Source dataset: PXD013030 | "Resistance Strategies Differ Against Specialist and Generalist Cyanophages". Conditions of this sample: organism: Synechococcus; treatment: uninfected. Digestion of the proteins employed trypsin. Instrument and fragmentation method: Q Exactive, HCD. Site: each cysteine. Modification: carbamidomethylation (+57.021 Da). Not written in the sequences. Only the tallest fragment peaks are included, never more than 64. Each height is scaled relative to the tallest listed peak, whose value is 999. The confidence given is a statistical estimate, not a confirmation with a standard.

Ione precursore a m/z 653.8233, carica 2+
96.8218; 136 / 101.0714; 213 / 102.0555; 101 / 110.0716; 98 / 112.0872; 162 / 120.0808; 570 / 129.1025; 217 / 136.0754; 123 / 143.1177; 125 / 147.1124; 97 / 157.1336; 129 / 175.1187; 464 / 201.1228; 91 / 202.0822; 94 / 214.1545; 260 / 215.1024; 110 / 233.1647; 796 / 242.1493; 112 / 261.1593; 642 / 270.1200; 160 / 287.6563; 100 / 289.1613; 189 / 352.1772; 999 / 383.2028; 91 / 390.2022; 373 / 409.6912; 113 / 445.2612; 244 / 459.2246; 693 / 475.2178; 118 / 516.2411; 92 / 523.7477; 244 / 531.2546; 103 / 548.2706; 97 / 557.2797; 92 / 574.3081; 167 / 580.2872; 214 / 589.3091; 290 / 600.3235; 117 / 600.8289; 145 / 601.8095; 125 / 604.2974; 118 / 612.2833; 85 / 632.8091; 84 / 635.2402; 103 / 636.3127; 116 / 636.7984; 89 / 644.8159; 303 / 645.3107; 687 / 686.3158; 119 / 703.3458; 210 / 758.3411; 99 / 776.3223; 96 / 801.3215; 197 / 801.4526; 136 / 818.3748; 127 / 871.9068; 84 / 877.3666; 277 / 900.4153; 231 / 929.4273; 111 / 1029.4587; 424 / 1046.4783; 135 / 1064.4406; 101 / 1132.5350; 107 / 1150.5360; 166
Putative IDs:
1. FLEVDEERNR: 0.99
Monoisotopic mass: 1305.6313 Da | Precursor error: +0.5 ppm | Intensity explained: 64% | Measured neutral mass: 1305.632 Da
Peak assignments:
175.1187 y(1) +R
289.1613 y(2) +N
445.2612 y(3) +R
574.3081 y(4) +E
703.3458 y(5) +E
352.1772 y(5)++
818.3748 y(6) +D
409.6912 y(6)++
459.2246 y(7)++ +V
1046.4783 y(8) +E
523.7477 y(8)++
580.2872 y(9)++ +L
261.1593 b(2) +FL
390.2022 b(3) +E
604.2974 b(5) +VD
1132.5350 b(9)
557.2797 y(4)-NH3
686.3158 y(5)-NH3
900.4153 y(7)-NH3
1029.4587 y(8)-NH3
233.1647 a(2)
644.8159 parent-H2O++
645.3107 parent-NH3++
215.1024 internal VD
102.0555 imm(E)
112.0872 imm(R-NH3)
120.0808 imm(F)